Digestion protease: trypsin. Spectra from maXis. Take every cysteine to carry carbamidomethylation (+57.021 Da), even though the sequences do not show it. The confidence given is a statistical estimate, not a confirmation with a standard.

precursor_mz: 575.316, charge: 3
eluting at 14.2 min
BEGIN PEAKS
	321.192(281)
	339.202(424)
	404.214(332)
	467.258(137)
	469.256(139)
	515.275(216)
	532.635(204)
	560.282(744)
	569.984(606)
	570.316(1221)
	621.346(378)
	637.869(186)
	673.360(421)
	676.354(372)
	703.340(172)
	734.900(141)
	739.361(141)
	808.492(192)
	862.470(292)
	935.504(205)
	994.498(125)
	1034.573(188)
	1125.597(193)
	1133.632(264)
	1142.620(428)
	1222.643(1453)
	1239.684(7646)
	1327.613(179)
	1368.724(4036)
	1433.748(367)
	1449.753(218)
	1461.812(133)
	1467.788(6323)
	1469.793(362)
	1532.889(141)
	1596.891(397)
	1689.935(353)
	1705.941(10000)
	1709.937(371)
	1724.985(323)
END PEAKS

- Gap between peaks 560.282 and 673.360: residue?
  For a gap of 113.078, the match is leucine or isoleucine (L/I), with residue mass 113.084.

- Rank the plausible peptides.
  QKVEPLRAELQEGAR
Estimated probability: 0.90

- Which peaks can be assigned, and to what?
  b3-NH3 at 339.202 | b4-H2O at 467.258 | y9++ at 515.275 | y14+++ at 532.635 | y5 at 560.282 | b11-H2O++ at 637.869 | y6 at 673.360 | y12-NH3++ at 676.354 | p++ at 862.470 | b9-NH3 at 1034.573 | y10-NH3 at 1125.597 | y10 at 1142.620 | y11-NH3 at 1222.643 | y11 at 1239.684 | y12 at 1368.724 | y13-H2O at 1449.753 | y13 at 1467.788